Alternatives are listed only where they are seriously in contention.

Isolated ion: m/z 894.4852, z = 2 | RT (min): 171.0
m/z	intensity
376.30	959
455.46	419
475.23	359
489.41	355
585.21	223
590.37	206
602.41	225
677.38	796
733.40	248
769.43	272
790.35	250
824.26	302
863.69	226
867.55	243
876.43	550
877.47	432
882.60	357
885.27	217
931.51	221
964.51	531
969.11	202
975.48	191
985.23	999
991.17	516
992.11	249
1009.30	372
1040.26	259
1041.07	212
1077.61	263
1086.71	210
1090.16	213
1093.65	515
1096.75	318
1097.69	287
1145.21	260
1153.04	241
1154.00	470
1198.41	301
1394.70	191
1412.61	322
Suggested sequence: SFFSEIISSISDVK[+229.1629]
Estimated confidence: 99%
Modifications: a TMT 6/10/11-plex tag on K14
Mass error: +0.2 ppm
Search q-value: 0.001
Assignments:
376.30	959	y1
455.46	419	n/a
475.23	359	y2
489.41	355	n/a
585.21	223	n/a
590.37	206	y3
602.41	225	n/a
677.38	796	y4
733.40	248	n/a
769.43	272	n/a
790.35	250	y5
824.26	302	b7
863.69	226	n/a
867.55	243	n/a
876.43	550	n/a
877.47	432	y6
882.60	357	n/a
885.27	217	precursor-H2O++
931.51	221	n/a
964.51	531	y7
969.11	202	n/a
975.48	191	n/a
985.23	999	n/a
991.17	516	n/a
992.11	249	n/a
1009.30	372	n/a
1040.26	259	n/a
1041.07	212	n/a
1077.61	263	y8
1086.71	210	n/a
1090.16	213	n/a
1093.65	515	n/a
1096.75	318	n/a
1097.69	287	n/a
1145.21	260	n/a
1153.04	241	n/a
1154.00	470	n/a
1198.41	301	b11
1394.70	191	b13-H2O
1412.61	322	b13

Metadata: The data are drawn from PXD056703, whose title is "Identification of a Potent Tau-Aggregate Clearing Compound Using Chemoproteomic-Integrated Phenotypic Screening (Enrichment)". Species: Homo sapiens. Recorded for this sample: strain: SH-SY5Y; material: cell lysate; extract: streptavidin enrichment of probe-labelled proteins. The digest was prepared with trypsin. Mass spectrometer Orbitrap Fusion Lumos, fragmentation CID. The fragment scans are low resolution (about ±0.5 m/z).